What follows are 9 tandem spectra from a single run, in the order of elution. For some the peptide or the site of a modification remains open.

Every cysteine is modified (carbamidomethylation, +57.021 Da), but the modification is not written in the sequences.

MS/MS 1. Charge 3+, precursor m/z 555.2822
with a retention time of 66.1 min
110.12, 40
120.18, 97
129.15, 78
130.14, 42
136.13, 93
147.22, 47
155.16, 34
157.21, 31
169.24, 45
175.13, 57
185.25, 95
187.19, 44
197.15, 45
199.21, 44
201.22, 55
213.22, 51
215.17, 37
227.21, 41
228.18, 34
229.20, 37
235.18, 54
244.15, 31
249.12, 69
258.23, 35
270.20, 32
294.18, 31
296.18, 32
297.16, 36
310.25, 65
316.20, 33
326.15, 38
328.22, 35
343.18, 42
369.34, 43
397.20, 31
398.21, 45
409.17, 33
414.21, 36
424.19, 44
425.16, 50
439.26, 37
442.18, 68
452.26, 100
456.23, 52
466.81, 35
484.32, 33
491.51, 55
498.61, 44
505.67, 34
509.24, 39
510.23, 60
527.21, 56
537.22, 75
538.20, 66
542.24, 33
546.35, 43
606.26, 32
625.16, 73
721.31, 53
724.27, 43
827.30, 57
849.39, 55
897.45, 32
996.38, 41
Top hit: FTGHVIGDIVDAEYK [99%]
Formula: C76H114N18O24
Fragment annotation:
110.12, 40 "immonium H"
120.18, 97 "immonium F"
129.15, 78 "unassigned"
130.14, 42 "unassigned"
136.13, 93 "immonium Y"
147.22, 47 "y1"
155.16, 34 "unassigned"
157.21, 31 "unassigned"
169.24, 45 "unassigned"
175.13, 57 "unassigned"
185.25, 95 "unassigned"
187.19, 44 "unassigned"
197.15, 45 "unassigned"
199.21, 44 "unassigned"
201.22, 55 "unassigned"
213.22, 51 "unassigned"
215.17, 37 "unassigned"
227.21, 41 "unassigned"
228.18, 34 "unassigned"
229.20, 37 "unassigned"
235.18, 54 "unassigned"
244.15, 31 "unassigned"
249.12, 69 "b2"
258.23, 35 "unassigned"
270.20, 32 "unassigned"
294.18, 31 "unassigned"
296.18, 32 "unassigned"
297.16, 36 "unassigned"
310.25, 65 "y2"
316.20, 33 "unassigned"
326.15, 38 "unassigned"
328.22, 35 "unassigned"
343.18, 42 "unassigned"
369.34, 43 "unassigned"
397.20, 31 "unassigned"
398.21, 45 "unassigned"
409.17, 33 "unassigned"
414.21, 36 "b8^2+"
424.19, 44 "unassigned"
425.16, 50 "unassigned"
439.26, 37 "y3"
442.18, 68 "unassigned"
452.26, 100 "unassigned"
456.23, 52 "unassigned"
466.81, 35 "unassigned"
484.32, 33 "unassigned"
491.51, 55 "unassigned"
498.61, 44 "unassigned"
505.67, 34 "unassigned"
509.24, 39 "unassigned"
510.23, 60 "y4"
527.21, 56 "unassigned"
537.22, 75 "unassigned"
538.20, 66 "unassigned"
542.24, 33 "b5"
546.35, 43 "unassigned"
606.26, 32 "unassigned"
625.16, 73 "y5"
721.31, 53 "unassigned"
724.27, 43 "y6"
827.30, 57 "b8"
849.39, 55 "unassigned"
897.45, 32 "unassigned"
996.38, 41 "unassigned"

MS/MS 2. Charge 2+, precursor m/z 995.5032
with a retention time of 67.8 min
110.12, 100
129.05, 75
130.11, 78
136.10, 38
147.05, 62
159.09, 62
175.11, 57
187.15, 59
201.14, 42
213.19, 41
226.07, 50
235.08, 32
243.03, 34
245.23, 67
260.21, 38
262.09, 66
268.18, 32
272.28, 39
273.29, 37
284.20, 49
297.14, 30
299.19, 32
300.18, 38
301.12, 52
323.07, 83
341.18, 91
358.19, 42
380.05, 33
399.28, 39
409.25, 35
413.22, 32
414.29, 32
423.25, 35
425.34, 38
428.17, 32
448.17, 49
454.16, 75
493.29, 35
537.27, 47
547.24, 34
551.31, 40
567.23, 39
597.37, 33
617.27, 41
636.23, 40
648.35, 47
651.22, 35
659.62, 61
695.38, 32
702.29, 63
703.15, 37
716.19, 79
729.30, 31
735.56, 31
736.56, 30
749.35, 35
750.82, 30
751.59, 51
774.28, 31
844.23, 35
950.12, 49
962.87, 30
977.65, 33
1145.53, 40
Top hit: [Gln->pyro-Glu]-QTQLYTEM[Oxidation]VTTGAIIHGK [85%] or anything else [15%]
Formula: C87H140N22O29S
Fragment annotation:
110.12, 100 "immonium H"
129.05, 75 "y1-H2O"
130.11, 78 "unassigned"
136.10, 38 "immonium Y"
147.05, 62 "y1"
159.09, 62 "unassigned"
175.11, 57 "unassigned"
187.15, 59 "unassigned"
201.14, 42 "unassigned"
213.19, 41 "unassigned"
226.07, 50 "unassigned"
235.08, 32 "unassigned"
243.03, 34 "unassigned"
245.23, 67 "unassigned"
260.21, 38 "unassigned"
262.09, 66 "unassigned"
268.18, 32 "unassigned"
272.28, 39 "unassigned"
273.29, 37 "unassigned"
284.20, 49 "unassigned"
297.14, 30 "unassigned"
299.19, 32 "unassigned"
300.18, 38 "unassigned"
301.12, 52 "unassigned"
323.07, 83 "b3-H2O or y3-H2O"
341.18, 91 "y3"
358.19, 42 "unassigned"
380.05, 33 "unassigned"
399.28, 39 "unassigned"
409.25, 35 "unassigned"
413.22, 32 "unassigned"
414.29, 32 "unassigned"
423.25, 35 "unassigned"
425.34, 38 "unassigned"
428.17, 32 "unassigned"
448.17, 49 "unassigned"
454.16, 75 "b4 or y4"
493.29, 35 "unassigned"
537.27, 47 "unassigned"
547.24, 34 "unassigned"
551.31, 40 "unassigned"
567.23, 39 "y5"
597.37, 33 "unassigned"
617.27, 41 "b5"
636.23, 40 "unassigned"
648.35, 47 "unassigned"
651.22, 35 "unassigned"
659.62, 61 "unassigned"
695.38, 32 "y7"
702.29, 63 "unassigned"
703.15, 37 "unassigned"
716.19, 79 "unassigned"
729.30, 31 "unassigned"
735.56, 31 "unassigned"
736.56, 30 "unassigned"
749.35, 35 "unassigned"
750.82, 30 "unassigned"
751.59, 51 "unassigned"
774.28, 31 "unassigned"
844.23, 35 "unassigned"
950.12, 49 "unassigned"
962.87, 30 "unassigned"
977.65, 33 "unassigned"
1145.53, 40 "unassigned"

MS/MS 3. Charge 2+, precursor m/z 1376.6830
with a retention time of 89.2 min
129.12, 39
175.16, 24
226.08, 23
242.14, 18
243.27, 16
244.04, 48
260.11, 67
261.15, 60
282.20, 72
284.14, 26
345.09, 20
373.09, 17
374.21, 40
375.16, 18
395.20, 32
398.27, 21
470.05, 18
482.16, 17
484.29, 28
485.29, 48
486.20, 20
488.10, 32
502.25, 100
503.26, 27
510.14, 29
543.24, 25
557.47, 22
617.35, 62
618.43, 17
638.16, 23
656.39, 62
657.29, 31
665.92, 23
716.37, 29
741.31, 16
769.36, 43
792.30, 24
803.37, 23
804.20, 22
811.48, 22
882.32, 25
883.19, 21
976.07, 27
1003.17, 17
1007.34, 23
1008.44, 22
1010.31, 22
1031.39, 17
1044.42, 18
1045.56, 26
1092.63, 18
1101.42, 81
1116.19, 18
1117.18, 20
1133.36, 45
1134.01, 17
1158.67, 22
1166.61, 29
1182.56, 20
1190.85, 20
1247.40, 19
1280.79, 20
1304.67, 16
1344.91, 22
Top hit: SGDIDPAIIFHLHDTLGM[Oxidation]SVDQINK [99%]
Formula: C120H190N32O40S
Fragment annotation:
129.12, 39 "y1-H2O"
175.16, 24 "unassigned"
226.08, 23 "unassigned"
242.14, 18 "b3-H2O"
243.27, 16 "unassigned"
244.04, 48 "unassigned"
260.11, 67 "b3"
261.15, 60 "y2"
282.20, 72 "unassigned"
284.14, 26 "unassigned"
345.09, 20 "a4"
373.09, 17 "b4"
374.21, 40 "y3"
375.16, 18 "unassigned"
395.20, 32 "unassigned"
398.27, 21 "unassigned"
470.05, 18 "unassigned"
482.16, 17 "unassigned"
484.29, 28 "y4-H2O"
485.29, 48 "y4-NH3"
486.20, 20 "y4-NH3 isotope"
488.10, 32 "b5"
502.25, 100 "y4"
503.26, 27 "y4 isotope"
510.14, 29 "unassigned"
543.24, 25 "unassigned"
557.47, 22 "unassigned"
617.35, 62 "y5"
618.43, 17 "y5 isotope"
638.16, 23 "unassigned"
656.39, 62 "b7"
657.29, 31 "b7 isotope"
665.92, 23 "unassigned"
716.37, 29 "y6"
741.31, 16 "a8"
769.36, 43 "b8"
792.30, 24 "unassigned"
803.37, 23 "y7"
804.20, 22 "unassigned"
811.48, 22 "unassigned"
882.32, 25 "b9"
883.19, 21 "unassigned"
976.07, 27 "unassigned"
1003.17, 17 "unassigned"
1007.34, 23 "y9"
1008.44, 22 "unassigned"
1010.31, 22 "unassigned"
1031.39, 17 "unassigned"
1044.42, 18 "unassigned"
1045.56, 26 "unassigned"
1092.63, 18 "unassigned"
1101.42, 81 "unassigned"
1116.19, 18 "unassigned"
1117.18, 20 "unassigned"
1133.36, 45 "y20^2+"
1134.01, 17 "unassigned"
1158.67, 22 "unassigned"
1166.61, 29 "b11"
1182.56, 20 "unassigned"
1190.85, 20 "y21^2+"
1247.40, 19 "y22^2+"
1280.79, 20 "unassigned"
1304.67, 16 "y23^2+"
1344.91, 22 "unassigned"

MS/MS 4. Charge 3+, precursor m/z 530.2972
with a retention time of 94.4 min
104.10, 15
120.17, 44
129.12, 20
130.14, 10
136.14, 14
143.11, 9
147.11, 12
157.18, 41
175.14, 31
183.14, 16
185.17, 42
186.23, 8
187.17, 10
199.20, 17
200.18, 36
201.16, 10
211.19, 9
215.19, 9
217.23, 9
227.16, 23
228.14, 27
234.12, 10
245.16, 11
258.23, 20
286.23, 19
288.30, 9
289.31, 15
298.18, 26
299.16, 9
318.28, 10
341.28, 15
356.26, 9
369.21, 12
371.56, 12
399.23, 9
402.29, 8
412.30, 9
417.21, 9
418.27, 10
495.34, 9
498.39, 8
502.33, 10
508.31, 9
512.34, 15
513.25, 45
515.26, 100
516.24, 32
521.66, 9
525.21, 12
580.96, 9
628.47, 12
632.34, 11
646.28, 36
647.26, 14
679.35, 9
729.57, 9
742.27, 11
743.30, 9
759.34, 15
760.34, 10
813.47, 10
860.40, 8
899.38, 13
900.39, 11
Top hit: LAILNFGTLMPEAAK [99%]
Formula: C73H121N17O20S
Fragment annotation:
104.10, 15 "immonium M"
120.17, 44 "immonium F"
129.12, 20 "y1-H2O"
130.14, 10 "unassigned"
136.14, 14 "unassigned"
143.11, 9 "unassigned"
147.11, 12 "y1"
157.18, 41 "a2"
175.14, 31 "unassigned"
183.14, 16 "unassigned"
185.17, 42 "b2"
186.23, 8 "unassigned"
187.17, 10 "unassigned"
199.20, 17 "unassigned"
200.18, 36 "y2-H2O"
201.16, 10 "unassigned"
211.19, 9 "unassigned"
215.19, 9 "unassigned"
217.23, 9 "unassigned"
227.16, 23 "unassigned"
228.14, 27 "unassigned"
234.12, 10 "unassigned"
245.16, 11 "unassigned"
258.23, 20 "y5^2+"
286.23, 19 "unassigned"
288.30, 9 "unassigned"
289.31, 15 "y3"
298.18, 26 "b3"
299.16, 9 "unassigned"
318.28, 10 "unassigned"
341.28, 15 "unassigned"
356.26, 9 "unassigned"
369.21, 12 "unassigned"
371.56, 12 "unassigned"
399.23, 9 "unassigned"
402.29, 8 "unassigned"
412.30, 9 "unassigned"
417.21, 9 "unassigned"
418.27, 10 "y4"
495.34, 9 "unassigned"
498.39, 8 "unassigned"
502.33, 10 "unassigned"
508.31, 9 "b5-NH3"
512.34, 15 "unassigned"
513.25, 45 "unassigned"
515.26, 100 "y5"
516.24, 32 "y5 isotope"
521.66, 9 "unassigned"
525.21, 12 "unassigned"
580.96, 9 "unassigned"
628.47, 12 "unassigned"
632.34, 11 "unassigned"
646.28, 36 "y6"
647.26, 14 "y6 isotope"
679.35, 9 "unassigned"
729.57, 9 "unassigned"
742.27, 11 "unassigned"
743.30, 9 "unassigned"
759.34, 15 "y7"
760.34, 10 "unassigned"
813.47, 10 "unassigned"
860.40, 8 "y8"
899.38, 13 "unassigned"
900.39, 11 "unassigned"

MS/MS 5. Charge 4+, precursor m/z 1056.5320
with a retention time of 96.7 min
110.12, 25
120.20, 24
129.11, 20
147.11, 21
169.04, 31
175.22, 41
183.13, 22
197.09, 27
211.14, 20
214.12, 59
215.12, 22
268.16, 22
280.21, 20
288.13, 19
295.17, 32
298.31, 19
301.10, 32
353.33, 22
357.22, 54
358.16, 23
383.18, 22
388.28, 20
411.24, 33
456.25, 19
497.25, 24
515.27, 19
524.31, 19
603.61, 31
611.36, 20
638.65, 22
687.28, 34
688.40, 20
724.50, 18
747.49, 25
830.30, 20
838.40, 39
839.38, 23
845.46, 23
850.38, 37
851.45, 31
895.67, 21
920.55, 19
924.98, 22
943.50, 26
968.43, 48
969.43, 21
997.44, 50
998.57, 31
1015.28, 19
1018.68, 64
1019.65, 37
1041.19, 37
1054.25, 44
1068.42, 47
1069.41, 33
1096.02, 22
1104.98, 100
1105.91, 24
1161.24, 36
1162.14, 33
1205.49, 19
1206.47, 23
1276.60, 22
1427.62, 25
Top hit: FM[Oxidation]AQM[Oxidation]LTHISGDKPVTILTATSGDTGAAVAHAFYGLENVR [90%]
Formula: C185H292N50O59S2
Fragment annotation:
110.12, 25 "immonium H"
120.20, 24 "unassigned"
129.11, 20 "unassigned"
147.11, 21 "unassigned"
169.04, 31 "unassigned"
175.22, 41 "y1"
183.13, 22 "unassigned"
197.09, 27 "unassigned"
211.14, 20 "unassigned"
214.12, 59 "unassigned"
215.12, 22 "unassigned"
268.16, 22 "unassigned"
280.21, 20 "unassigned"
288.13, 19 "unassigned"
295.17, 32 "b2"
298.31, 19 "unassigned"
301.10, 32 "unassigned"
353.33, 22 "unassigned"
357.22, 54 "unassigned"
358.16, 23 "unassigned"
383.18, 22 "unassigned"
388.28, 20 "y3"
411.24, 33 "unassigned"
456.25, 19 "unassigned"
497.25, 24 "unassigned"
515.27, 19 "unassigned"
524.31, 19 "unassigned"
603.61, 31 "unassigned"
611.36, 20 "unassigned"
638.65, 22 "unassigned"
687.28, 34 "y6"
688.40, 20 "y6 isotope"
724.50, 18 "unassigned"
747.49, 25 "unassigned"
830.30, 20 "unassigned"
838.40, 39 "y16^2+ or b7-NH3"
839.38, 23 "unassigned"
845.46, 23 "unassigned"
850.38, 37 "y7"
851.45, 31 "unassigned"
895.67, 21 "b16^2+"
920.55, 19 "unassigned"
924.98, 22 "unassigned"
943.50, 26 "unassigned"
968.43, 48 "unassigned"
969.43, 21 "unassigned"
997.44, 50 "y8"
998.57, 31 "y8 isotope"
1015.28, 19 "unassigned"
1018.68, 64 "y20^2+"
1019.65, 37 "unassigned"
1041.19, 37 "unassigned"
1054.25, 44 "y21^2+"
1068.42, 47 "y9"
1069.41, 33 "y9 isotope"
1096.02, 22 "unassigned"
1104.98, 100 "y22^2+"
1105.91, 24 "unassigned"
1161.24, 36 "y23^2+"
1162.14, 33 "unassigned"
1205.49, 19 "y10"
1206.47, 23 "unassigned"
1276.60, 22 "y11"
1427.62, 25 "unassigned"

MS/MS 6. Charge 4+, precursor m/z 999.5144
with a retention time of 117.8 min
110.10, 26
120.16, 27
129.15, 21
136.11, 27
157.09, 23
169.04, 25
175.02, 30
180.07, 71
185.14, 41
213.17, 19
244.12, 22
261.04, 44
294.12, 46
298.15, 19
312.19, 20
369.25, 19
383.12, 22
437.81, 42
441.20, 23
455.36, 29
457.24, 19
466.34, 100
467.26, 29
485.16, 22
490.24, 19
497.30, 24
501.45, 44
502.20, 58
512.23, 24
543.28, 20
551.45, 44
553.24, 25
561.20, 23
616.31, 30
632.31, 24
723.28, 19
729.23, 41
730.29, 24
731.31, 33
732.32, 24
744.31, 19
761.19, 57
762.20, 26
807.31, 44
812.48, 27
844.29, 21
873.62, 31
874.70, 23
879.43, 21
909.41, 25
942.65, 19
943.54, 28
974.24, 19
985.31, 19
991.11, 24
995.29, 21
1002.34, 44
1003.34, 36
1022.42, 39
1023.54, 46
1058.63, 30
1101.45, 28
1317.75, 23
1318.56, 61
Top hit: LM[Oxidation]TQAAEIGAVIM[Oxidation]PPVPAFYHLPQTLDDVINQTVNR [90%]
Formula: C178H284N46O54S2
Fragment annotation:
110.10, 26 "immonium H"
120.16, 27 "immonium F"
129.15, 21 "unassigned"
136.11, 27 "immonium Y"
157.09, 23 "y1-H2O"
169.04, 25 "unassigned"
175.02, 30 "y1"
180.07, 71 "unassigned"
185.14, 41 "unassigned"
213.17, 19 "unassigned"
244.12, 22 "unassigned"
261.04, 44 "b2"
294.12, 46 "unassigned"
298.15, 19 "unassigned"
312.19, 20 "unassigned"
369.25, 19 "unassigned"
383.12, 22 "unassigned"
437.81, 42 "unassigned"
441.20, 23 "unassigned"
455.36, 29 "unassigned"
457.24, 19 "unassigned"
466.34, 100 "unassigned"
467.26, 29 "unassigned"
485.16, 22 "unassigned"
490.24, 19 "b4"
497.30, 24 "unassigned"
501.45, 44 "unassigned"
502.20, 58 "unassigned"
512.23, 24 "unassigned"
543.28, 20 "b5-H2O"
551.45, 44 "unassigned"
553.24, 25 "unassigned"
561.20, 23 "b5"
616.31, 30 "unassigned"
632.31, 24 "b6"
723.28, 19 "unassigned"
729.23, 41 "unassigned"
730.29, 24 "unassigned"
731.31, 33 "y6"
732.32, 24 "unassigned"
744.31, 19 "b7-NH3"
761.19, 57 "b7"
762.20, 26 "b7 isotope"
807.31, 44 "unassigned"
812.48, 27 "unassigned"
844.29, 21 "y7"
873.62, 31 "unassigned"
874.70, 23 "unassigned"
879.43, 21 "unassigned"
909.41, 25 "unassigned"
942.65, 19 "unassigned"
943.54, 28 "y8"
974.24, 19 "unassigned"
985.31, 19 "b10-NH3 or b19^2+"
991.11, 24 "unassigned"
995.29, 21 "p-H2O^4+"
1002.34, 44 "b10"
1003.34, 36 "b10 isotope"
1022.42, 39 "y27^3+"
1023.54, 46 "unassigned"
1058.63, 30 "y9"
1101.45, 28 "b11"
1317.75, 23 "y23^2+"
1318.56, 61 "unassigned"

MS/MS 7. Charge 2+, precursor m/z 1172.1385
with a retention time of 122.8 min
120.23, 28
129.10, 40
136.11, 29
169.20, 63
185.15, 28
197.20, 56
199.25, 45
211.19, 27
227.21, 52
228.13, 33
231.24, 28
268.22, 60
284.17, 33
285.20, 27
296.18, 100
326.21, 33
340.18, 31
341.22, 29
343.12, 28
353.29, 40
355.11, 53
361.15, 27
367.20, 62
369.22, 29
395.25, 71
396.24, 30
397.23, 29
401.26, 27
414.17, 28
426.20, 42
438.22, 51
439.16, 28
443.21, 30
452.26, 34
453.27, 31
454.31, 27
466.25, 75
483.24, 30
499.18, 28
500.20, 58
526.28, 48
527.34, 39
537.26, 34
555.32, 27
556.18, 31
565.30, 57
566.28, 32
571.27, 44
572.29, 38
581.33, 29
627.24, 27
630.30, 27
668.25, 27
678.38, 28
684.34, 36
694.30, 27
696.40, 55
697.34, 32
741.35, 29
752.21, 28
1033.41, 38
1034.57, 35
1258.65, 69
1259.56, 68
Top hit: GLPVVVMIFEPQPLELFATDK [90%]
Formula: C111H175N23O30S
Fragment annotation:
120.23, 28 "immonium F"
129.10, 40 "y1-H2O"
136.11, 29 "unassigned"
169.20, 63 "unassigned"
185.15, 28 "unassigned"
197.20, 56 "unassigned"
199.25, 45 "unassigned"
211.19, 27 "unassigned"
227.21, 52 "unassigned"
228.13, 33 "unassigned"
231.24, 28 "unassigned"
268.22, 60 "b3"
284.17, 33 "unassigned"
285.20, 27 "unassigned"
296.18, 100 "unassigned"
326.21, 33 "unassigned"
340.18, 31 "unassigned"
341.22, 29 "unassigned"
343.12, 28 "unassigned"
353.29, 40 "unassigned"
355.11, 53 "unassigned"
361.15, 27 "unassigned"
367.20, 62 "b4"
369.22, 29 "unassigned"
395.25, 71 "unassigned"
396.24, 30 "unassigned"
397.23, 29 "unassigned"
401.26, 27 "unassigned"
414.17, 28 "unassigned"
426.20, 42 "unassigned"
438.22, 51 "unassigned"
439.16, 28 "unassigned"
443.21, 30 "unassigned"
452.26, 34 "unassigned"
453.27, 31 "unassigned"
454.31, 27 "unassigned"
466.25, 75 "b5"
483.24, 30 "unassigned"
499.18, 28 "unassigned"
500.20, 58 "unassigned"
526.28, 48 "unassigned"
527.34, 39 "unassigned"
537.26, 34 "unassigned"
555.32, 27 "unassigned"
556.18, 31 "unassigned"
565.30, 57 "b6"
566.28, 32 "unassigned"
571.27, 44 "unassigned"
572.29, 38 "unassigned"
581.33, 29 "y5 or y10^2+"
627.24, 27 "unassigned"
630.30, 27 "y11^2+"
668.25, 27 "unassigned"
678.38, 28 "b7-H2O"
684.34, 36 "unassigned"
694.30, 27 "y6"
696.40, 55 "b7"
697.34, 32 "b7 isotope"
741.35, 29 "unassigned"
752.21, 28 "unassigned"
1033.41, 38 "y9"
1034.57, 35 "unassigned"
1258.65, 69 "y11"
1259.56, 68 "y11 isotope"

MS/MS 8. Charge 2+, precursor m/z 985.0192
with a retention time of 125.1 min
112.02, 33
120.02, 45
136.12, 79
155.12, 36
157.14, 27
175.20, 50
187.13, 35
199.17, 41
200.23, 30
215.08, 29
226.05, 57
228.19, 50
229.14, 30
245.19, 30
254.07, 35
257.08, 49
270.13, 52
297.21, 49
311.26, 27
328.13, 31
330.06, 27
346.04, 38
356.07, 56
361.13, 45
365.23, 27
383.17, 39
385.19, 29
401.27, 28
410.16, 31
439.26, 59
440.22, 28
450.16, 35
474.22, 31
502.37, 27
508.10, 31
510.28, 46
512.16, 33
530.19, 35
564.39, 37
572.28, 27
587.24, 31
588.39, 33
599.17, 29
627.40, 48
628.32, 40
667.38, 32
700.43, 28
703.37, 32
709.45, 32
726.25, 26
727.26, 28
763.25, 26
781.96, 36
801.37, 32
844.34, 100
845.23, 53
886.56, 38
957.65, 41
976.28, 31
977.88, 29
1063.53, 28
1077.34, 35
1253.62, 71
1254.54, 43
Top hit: SSDGRFYQASGLKGGGLIR [80%] or anything else [20%]
Fragment annotation:
112.02, 33 "unassigned"
120.02, 45 "immonium F"
136.12, 79 "immonium Y"
155.12, 36 "unassigned"
157.14, 27 "b2-H2O or y1-H2O"
175.20, 50 "y1 or b2"
187.13, 35 "unassigned"
199.17, 41 "unassigned"
200.23, 30 "unassigned"
215.08, 29 "unassigned"
226.05, 57 "unassigned"
228.19, 50 "unassigned"
229.14, 30 "unassigned"
245.19, 30 "unassigned"
254.07, 35 "unassigned"
257.08, 49 "unassigned"
270.13, 52 "unassigned"
297.21, 49 "unassigned"
311.26, 27 "unassigned"
328.13, 31 "unassigned"
330.06, 27 "unassigned"
346.04, 38 "unassigned"
356.07, 56 "unassigned"
361.13, 45 "unassigned"
365.23, 27 "unassigned"
383.17, 39 "unassigned"
385.19, 29 "unassigned"
401.27, 28 "y3"
410.16, 31 "unassigned"
439.26, 59 "unassigned"
440.22, 28 "unassigned"
450.16, 35 "unassigned"
474.22, 31 "unassigned"
502.37, 27 "unassigned"
508.10, 31 "unassigned"
510.28, 46 "unassigned"
512.16, 33 "unassigned"
530.19, 35 "unassigned"
564.39, 37 "unassigned"
572.28, 27 "y6"
587.24, 31 "unassigned"
588.39, 33 "unassigned"
599.17, 29 "unassigned"
627.40, 48 "unassigned"
628.32, 40 "unassigned"
667.38, 32 "unassigned"
700.43, 28 "y7"
703.37, 32 "unassigned"
709.45, 32 "unassigned"
726.25, 26 "unassigned"
727.26, 28 "unassigned"
763.25, 26 "unassigned"
781.96, 36 "unassigned"
801.37, 32 "unassigned"
844.34, 100 "unassigned"
845.23, 53 "unassigned"
886.56, 38 "unassigned"
957.65, 41 "y10"
976.28, 31 "p-H2O^2+"
977.88, 29 "unassigned"
1063.53, 28 "unassigned"
1077.34, 35 "unassigned"
1253.62, 71 "unassigned"
1254.54, 43 "unassigned"

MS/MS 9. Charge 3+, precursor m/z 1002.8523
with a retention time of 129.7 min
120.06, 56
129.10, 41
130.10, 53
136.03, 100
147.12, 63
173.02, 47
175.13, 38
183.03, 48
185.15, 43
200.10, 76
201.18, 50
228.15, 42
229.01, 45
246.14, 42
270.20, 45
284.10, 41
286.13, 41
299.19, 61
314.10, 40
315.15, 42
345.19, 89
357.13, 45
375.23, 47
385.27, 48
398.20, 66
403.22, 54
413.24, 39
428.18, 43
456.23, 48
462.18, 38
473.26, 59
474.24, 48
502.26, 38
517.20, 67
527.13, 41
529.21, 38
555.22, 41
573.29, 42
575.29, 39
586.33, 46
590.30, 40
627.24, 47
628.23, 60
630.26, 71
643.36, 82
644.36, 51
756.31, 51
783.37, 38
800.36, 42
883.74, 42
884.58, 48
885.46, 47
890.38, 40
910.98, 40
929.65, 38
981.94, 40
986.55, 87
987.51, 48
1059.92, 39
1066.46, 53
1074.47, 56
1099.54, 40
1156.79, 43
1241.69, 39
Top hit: TTAAACLMTEAPSFANQAALTELGIQVVK [90%]
Formula: C130H216N34O43S2
Fragment annotation:
120.06, 56 "immonium F"
129.10, 41 "y1-H2O"
130.10, 53 "unassigned"
136.03, 100 "unassigned"
147.12, 63 "y1"
173.02, 47 "unassigned"
175.13, 38 "a2"
183.03, 48 "unassigned"
185.15, 43 "unassigned"
200.10, 76 "unassigned"
201.18, 50 "unassigned"
228.15, 42 "y2-H2O"
229.01, 45 "unassigned"
246.14, 42 "y2 or a3"
270.20, 45 "unassigned"
284.10, 41 "unassigned"
286.13, 41 "unassigned"
299.19, 61 "unassigned"
314.10, 40 "unassigned"
315.15, 42 "unassigned"
345.19, 89 "y3"
357.13, 45 "unassigned"
375.23, 47 "unassigned"
385.27, 48 "unassigned"
398.20, 66 "b5-H2O"
403.22, 54 "unassigned"
413.24, 39 "unassigned"
428.18, 43 "unassigned"
456.23, 48 "unassigned"
462.18, 38 "unassigned"
473.26, 59 "y4"
474.24, 48 "unassigned"
502.26, 38 "unassigned"
517.20, 67 "unassigned"
527.13, 41 "unassigned"
529.21, 38 "unassigned"
555.22, 41 "unassigned"
573.29, 42 "unassigned"
575.29, 39 "unassigned"
586.33, 46 "y5"
590.30, 40 "unassigned"
627.24, 47 "unassigned"
628.23, 60 "unassigned"
630.26, 71 "unassigned"
643.36, 82 "y6"
644.36, 51 "unassigned"
756.31, 51 "y7"
783.37, 38 "unassigned"
800.36, 42 "unassigned"
883.74, 42 "unassigned"
884.58, 48 "unassigned"
885.46, 47 "y8"
890.38, 40 "unassigned"
910.98, 40 "unassigned"
929.65, 38 "unassigned"
981.94, 40 "unassigned"
986.55, 87 "y9"
987.51, 48 "y9 isotope"
1059.92, 39 "unassigned"
1066.46, 53 "unassigned"
1074.47, 56 "unassigned"
1099.54, 40 "y10"
1156.79, 43 "unassigned"
1241.69, 39 "y12"

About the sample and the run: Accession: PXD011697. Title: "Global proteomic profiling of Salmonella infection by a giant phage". Species: Salmonella phage SPN3US. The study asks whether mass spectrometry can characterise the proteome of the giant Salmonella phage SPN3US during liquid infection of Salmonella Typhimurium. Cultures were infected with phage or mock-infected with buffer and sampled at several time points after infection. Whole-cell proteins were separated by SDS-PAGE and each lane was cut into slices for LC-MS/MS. Conditions of this sample: material: cells; medium: M9CA medium with glucose. The peptides result from digestion with trypsin. The peptides were measured on Orbitrap Fusion Lumos. Low-resolution MS/MS; allow 0.5 m/z on fragment masses.